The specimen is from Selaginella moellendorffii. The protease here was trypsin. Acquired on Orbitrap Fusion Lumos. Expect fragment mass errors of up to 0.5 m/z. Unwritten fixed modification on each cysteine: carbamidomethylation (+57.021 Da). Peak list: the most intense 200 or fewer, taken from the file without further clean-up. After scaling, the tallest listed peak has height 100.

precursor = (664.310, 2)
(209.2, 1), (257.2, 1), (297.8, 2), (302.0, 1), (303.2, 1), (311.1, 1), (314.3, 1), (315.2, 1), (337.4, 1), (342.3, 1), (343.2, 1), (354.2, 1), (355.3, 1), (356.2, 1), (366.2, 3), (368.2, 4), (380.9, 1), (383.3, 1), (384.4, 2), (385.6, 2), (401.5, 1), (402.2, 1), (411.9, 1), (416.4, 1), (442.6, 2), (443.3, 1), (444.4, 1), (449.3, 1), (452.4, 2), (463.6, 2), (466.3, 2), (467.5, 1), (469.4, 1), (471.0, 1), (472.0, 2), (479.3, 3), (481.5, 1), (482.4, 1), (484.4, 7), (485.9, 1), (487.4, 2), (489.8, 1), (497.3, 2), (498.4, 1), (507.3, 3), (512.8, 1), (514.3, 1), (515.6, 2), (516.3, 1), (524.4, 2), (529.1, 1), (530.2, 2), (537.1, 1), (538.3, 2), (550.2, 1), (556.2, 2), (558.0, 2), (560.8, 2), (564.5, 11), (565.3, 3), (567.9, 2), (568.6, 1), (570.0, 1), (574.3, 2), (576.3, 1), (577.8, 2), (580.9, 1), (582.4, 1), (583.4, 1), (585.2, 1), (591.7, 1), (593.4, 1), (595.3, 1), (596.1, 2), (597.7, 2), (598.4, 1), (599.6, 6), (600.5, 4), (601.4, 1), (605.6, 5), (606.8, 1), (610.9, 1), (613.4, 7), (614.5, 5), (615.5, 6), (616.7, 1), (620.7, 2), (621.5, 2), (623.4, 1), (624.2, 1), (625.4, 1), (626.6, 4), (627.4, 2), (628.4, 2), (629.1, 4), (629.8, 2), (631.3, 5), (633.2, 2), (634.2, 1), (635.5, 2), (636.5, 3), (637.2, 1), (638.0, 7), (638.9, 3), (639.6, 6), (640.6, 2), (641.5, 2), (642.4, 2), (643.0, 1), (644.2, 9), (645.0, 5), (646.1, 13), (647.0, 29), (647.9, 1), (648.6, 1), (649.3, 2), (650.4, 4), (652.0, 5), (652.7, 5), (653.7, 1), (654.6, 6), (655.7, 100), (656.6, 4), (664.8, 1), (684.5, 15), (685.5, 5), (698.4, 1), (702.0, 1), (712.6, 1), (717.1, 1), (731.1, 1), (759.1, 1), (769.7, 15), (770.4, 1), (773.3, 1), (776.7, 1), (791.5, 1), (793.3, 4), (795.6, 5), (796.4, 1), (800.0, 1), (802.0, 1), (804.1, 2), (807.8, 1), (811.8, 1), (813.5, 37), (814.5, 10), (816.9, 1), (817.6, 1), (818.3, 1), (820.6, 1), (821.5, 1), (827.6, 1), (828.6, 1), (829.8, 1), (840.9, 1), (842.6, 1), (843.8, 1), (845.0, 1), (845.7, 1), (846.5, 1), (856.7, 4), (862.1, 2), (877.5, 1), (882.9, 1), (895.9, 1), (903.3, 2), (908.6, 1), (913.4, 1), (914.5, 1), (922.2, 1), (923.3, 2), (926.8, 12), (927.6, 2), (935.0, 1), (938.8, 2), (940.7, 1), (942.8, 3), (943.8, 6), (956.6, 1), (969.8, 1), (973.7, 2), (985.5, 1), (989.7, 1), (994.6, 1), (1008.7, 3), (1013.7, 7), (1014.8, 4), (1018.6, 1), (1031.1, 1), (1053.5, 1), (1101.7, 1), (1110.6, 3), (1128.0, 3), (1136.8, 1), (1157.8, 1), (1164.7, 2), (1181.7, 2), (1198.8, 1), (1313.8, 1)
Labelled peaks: 655.7: parent-H2O(2+); 813.5: y7; 684.5: y6; 926.8: y8; 564.5: y10(2+); 814.5: y7 M+1; 644.2: b6; 484.4: y4; 1013.7: y9; 613.4: y5; 685.5: y6 M+1; 795.6: y7-H2O; 1014.8: y9 M+1; 973.7: b9; 487.4: a5; 627.4: b6-NH3; 927.6: y8 M+1; 796.4: y7-H2O M+1
ID: EANSLEAEEHAK
Reliability: 99%
Modified residues: none | Monoisotopic mass: 1326.6052 Da | Share of listed intensity explained: 39% | Backbone bonds with an ion: 8 of 11 | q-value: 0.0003 | Measured neutral mass: 1326.605 Da | Stretches of unproven order: E1-A2, H10-K12